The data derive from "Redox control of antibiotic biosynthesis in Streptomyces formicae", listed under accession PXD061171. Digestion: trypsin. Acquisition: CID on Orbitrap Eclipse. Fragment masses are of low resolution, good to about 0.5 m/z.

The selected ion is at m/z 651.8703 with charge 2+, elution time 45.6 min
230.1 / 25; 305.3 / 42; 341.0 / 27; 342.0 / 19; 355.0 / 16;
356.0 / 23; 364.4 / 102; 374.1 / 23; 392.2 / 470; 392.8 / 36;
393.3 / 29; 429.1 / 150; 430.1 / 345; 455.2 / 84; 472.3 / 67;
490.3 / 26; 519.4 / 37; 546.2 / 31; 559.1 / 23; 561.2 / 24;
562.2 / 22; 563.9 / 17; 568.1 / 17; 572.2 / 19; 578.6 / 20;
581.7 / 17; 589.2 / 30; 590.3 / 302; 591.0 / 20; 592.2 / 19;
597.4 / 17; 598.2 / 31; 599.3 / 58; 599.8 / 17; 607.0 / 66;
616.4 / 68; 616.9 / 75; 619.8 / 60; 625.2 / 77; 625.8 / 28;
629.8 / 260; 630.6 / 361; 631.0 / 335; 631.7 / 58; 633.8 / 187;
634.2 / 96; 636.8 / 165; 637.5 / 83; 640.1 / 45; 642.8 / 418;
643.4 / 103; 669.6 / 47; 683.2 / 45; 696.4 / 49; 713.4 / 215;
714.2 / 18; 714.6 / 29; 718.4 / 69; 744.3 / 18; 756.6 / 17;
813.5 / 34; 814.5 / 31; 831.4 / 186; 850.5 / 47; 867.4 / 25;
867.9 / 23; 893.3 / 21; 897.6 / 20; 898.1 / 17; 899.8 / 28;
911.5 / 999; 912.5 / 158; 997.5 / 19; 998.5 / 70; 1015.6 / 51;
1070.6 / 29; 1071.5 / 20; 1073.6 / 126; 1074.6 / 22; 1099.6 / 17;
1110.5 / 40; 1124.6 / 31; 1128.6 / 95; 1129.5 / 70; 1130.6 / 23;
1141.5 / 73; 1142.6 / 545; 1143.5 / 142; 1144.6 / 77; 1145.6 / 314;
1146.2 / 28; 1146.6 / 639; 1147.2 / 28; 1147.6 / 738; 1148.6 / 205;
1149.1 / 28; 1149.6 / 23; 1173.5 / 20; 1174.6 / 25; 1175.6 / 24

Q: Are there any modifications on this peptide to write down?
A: Yes, this peptide carries a TMTpro tag on the N-terminus.

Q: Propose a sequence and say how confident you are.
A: [TMTpro]-SPTPGSPSLR
How sure: 99%

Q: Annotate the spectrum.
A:
911.5	y(9)
392.2	b(1)
642.8	precursor-H2O²⁺
590.3	b(3)
713.4	y(7)
831.4	b(6)
912.5	y(9) M+1
364.4	a(1)
1128.6	b(9)
455.2	y(4)-NH3
1129.5	b(9) M+1
616.4	y(6)
472.3	y(4)
599.3	y(6)-NH3
1015.6	b(8)
696.4	y(7)-NH3
813.5	b(6)-H2O
997.5	b(8)-H2O
714.2	y(7) M+1

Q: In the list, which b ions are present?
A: b1, b3, b6, b8 and b9.